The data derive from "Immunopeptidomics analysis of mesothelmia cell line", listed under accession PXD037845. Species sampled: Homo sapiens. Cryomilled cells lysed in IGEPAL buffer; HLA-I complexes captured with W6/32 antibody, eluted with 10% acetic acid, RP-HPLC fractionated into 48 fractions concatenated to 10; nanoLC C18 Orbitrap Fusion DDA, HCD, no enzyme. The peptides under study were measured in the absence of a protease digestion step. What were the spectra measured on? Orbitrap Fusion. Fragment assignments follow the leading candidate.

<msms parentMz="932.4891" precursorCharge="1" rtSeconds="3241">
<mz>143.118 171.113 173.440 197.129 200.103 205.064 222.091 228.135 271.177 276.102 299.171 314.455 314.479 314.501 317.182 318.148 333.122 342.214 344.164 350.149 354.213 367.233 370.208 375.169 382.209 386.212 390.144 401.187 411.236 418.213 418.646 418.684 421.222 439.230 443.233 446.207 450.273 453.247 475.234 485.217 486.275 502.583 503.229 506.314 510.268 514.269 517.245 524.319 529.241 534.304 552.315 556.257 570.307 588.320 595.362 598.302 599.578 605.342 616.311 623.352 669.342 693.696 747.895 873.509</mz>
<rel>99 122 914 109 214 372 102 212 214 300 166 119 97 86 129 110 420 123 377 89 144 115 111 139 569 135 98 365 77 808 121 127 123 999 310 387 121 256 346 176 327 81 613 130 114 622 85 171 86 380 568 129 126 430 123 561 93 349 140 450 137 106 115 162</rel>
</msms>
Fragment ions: 317.182 = y3, 171.113 = b2, 318.148 = b3, 375.169 = b4, 446.207 = b5, 503.229 = b6, 616.311 = b7, 228.135 = y2-H2O, 299.171 = y3-H2O, 382.209 = b5-CH4SO, 439.230 = b6-CH4SO, 485.217 = b6-H2O, 552.315 = b7-CH4SO, 598.302 = b7-H2O, 623.352 = b8-CH4SO, 669.342 = b8-H2O, 143.118 = a2, 418.213 = a5, 475.234 = a6, 588.320 = a7
Rank 1: GLM[Oxidation]GAGIAQV
Certainty: confident, 99%
Modifications: oxidation on M3; Mass error: +2.3 ppm; Share of listed intensity explained: 45%; Neutral mass: 931.482 Da